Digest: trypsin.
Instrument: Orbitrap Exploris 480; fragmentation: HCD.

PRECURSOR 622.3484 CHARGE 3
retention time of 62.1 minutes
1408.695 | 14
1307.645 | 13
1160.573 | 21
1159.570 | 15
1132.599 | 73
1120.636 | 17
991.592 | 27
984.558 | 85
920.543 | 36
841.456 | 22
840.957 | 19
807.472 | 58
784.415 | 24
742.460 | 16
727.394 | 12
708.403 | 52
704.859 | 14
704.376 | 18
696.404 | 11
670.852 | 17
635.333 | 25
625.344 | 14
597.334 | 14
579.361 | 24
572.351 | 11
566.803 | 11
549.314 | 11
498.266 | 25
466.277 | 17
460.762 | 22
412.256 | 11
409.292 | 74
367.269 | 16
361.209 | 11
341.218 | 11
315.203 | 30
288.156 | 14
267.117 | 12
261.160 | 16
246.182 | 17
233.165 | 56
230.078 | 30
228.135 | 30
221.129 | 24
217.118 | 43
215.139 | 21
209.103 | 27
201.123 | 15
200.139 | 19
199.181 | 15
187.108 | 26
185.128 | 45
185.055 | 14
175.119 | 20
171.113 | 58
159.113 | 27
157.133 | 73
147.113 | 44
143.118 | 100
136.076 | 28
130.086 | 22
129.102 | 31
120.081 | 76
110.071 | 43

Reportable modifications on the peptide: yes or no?
None.

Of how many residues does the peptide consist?
A total of 16 residues.

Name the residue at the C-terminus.
K (lysine).

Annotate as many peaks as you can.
[(147.113, "y1"), (460.762, "y7²⁺"), (1132.599, "y9"), (566.803, "y9²⁺"), (635.333, "y10²⁺"), (670.852, "y11²⁺"), (727.394, "y12²⁺"), (784.415, "y13²⁺"), (840.957, "y14²⁺"), (185.128, "b2"), (412.256, "b4"), (129.102, "y1-H2O"), (130.086, "y1-NH3"), (157.133, "a2"), (341.218, "int(LIN)"), (110.071, "imm H"), (120.081, "imm F"), (841.456, "y14²⁺ iso1")]

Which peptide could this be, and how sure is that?
ALINIAHPDFRDELIK 99%
Likely co-fragmented peptide: DNTESAEEALVEIYKR/3 at m/z 622.98, with y1 175.119, b2 230.078, y3 466.277, y4 579.361, y5 708.403, y6 807.472, y8 991.592, y9 1120.636